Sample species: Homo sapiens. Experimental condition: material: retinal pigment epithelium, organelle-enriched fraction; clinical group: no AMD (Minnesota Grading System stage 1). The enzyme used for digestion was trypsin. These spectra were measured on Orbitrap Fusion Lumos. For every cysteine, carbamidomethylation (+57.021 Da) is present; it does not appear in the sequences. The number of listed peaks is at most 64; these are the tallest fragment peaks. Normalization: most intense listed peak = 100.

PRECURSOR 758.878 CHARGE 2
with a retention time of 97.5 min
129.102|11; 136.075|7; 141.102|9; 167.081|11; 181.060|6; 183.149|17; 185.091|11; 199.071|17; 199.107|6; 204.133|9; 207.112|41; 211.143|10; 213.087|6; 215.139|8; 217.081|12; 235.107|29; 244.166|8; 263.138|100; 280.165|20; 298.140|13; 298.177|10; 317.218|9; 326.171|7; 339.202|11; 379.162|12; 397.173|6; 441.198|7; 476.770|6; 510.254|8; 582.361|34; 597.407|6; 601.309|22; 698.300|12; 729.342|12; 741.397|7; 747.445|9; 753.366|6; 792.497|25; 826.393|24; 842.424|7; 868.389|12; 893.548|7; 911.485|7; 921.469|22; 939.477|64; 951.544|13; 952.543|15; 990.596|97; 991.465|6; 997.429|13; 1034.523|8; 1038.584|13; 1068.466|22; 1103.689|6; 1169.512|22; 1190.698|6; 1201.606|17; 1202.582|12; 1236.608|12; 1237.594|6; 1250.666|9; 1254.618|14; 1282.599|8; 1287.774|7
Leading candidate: ESVPLDDQEKLPF
Conf.: 80%
Observed mass: 1515.741 Da
Ions assigned: 263.138: y2, 991.465: y8, 1201.606: y10, 601.309: y10^2+, 217.081: b2, 1254.618: b11, 199.071: b2-H2O, 298.140: b3-H2O, 1236.608: b11-H2O, 1237.594: b11-NH3, 326.171: internal PLD, 441.198: internal PLDD, 698.300: internal PLDDQE